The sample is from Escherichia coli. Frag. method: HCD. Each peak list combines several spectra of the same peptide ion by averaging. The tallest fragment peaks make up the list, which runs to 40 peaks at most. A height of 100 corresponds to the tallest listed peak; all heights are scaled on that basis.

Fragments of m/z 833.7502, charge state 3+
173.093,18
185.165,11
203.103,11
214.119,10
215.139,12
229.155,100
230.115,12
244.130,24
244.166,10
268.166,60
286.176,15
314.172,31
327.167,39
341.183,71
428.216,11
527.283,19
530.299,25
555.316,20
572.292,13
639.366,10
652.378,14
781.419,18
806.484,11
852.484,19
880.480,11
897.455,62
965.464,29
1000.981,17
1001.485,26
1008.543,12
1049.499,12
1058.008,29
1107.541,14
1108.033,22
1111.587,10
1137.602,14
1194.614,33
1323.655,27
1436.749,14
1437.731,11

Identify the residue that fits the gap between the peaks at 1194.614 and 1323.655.
That is a gap of 129.041, so it matches glutamate (E) (residue mass 129.043).

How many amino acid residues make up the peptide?
23 residues long.

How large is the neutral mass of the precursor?
Subtract 1.00728 from the m/z and multiply the result by 3: 2498.229 Da.

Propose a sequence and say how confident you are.
ATIVNAGSSDFLEGEQVEYSRVK (99%)

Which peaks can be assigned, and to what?
652.38 y_5, 781.42 y_6, 880.48 y_7, 1008.54 y_8, 1137.60 y_9, 1194.61 y_10, 1323.66 y_11, 1436.75 y_12, 965.46 y_17++, 1000.98 y_18++, 1058.01 y_19++, 1107.54 y_20++, 173.09 b_2, 286.18 b_3, 229.16 y_2-NH3, 1049.50 y_19-NH3++, 268.17 b_3-H2O, 214.12 internal VN, 215.14 internal TI, 1001.49 y_18++ 13C, 1108.03 y_20++ 13C, 1437.73 y_12 13C

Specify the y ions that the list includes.
y5, y6, y7, y8, y9, y10, y11, y12, y17, y18, y19 and y20.

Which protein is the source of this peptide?
DNA-directed RNA polymerase subunit beta' (rpoC, P0A8T7), residues 1264 to 1286.

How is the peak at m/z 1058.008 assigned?
m/z 1058.008 is identified as y_19++, representing the last 19 residues (NAGSSDFLEGEQVEYSRVK), charge 2+.

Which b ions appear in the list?
b2 and b3.